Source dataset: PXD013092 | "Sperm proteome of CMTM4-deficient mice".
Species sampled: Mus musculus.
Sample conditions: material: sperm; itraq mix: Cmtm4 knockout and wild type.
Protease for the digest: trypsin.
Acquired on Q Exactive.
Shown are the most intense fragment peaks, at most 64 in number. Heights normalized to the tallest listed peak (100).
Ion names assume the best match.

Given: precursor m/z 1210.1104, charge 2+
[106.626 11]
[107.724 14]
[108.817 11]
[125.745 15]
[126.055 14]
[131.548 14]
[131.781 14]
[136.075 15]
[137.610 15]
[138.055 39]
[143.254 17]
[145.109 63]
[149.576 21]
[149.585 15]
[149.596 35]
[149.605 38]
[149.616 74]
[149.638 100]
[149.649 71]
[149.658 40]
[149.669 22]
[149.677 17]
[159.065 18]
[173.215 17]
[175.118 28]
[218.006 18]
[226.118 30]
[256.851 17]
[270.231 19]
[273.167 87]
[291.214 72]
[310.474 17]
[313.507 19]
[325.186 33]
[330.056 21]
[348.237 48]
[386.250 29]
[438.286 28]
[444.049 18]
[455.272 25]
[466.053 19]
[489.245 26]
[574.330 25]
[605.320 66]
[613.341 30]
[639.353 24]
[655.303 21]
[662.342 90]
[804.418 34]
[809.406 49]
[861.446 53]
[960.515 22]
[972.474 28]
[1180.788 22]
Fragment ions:
291.21,y1 +K(+144.10)
348.24,y2 +G
605.32,y4 +PC(+57.02)
662.34,y5 +G
809.41,y6 +F
972.47,y7 +Y
273.17,b1 +(+144.10)-Q
386.25,b2 +L
574.33,b4 +ST
804.42,b6 +TE
861.45,b7 +G
960.52,b8 +V
455.27,b3-18
325.19,int VPQ
136.08,immonium Y
145.11,whole tag
Assignment: (+144.10)-QLSTTEGVPQVYYFGPC(+57.02)GK(+144.10) (very strong)
Elemental formula: C104[13C]6H167N25[15N]2O32S
Monoisotopic mass: 2418.2133 Da
Error: -2.9 ppm
Intensity explained: 43%
Cleavages seen: 12 of 18
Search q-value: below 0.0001
Neutral mass: 2418.206 Da
Residues the ladder does not order: S3-T4, T5-E6, P9-Y12, P16-C17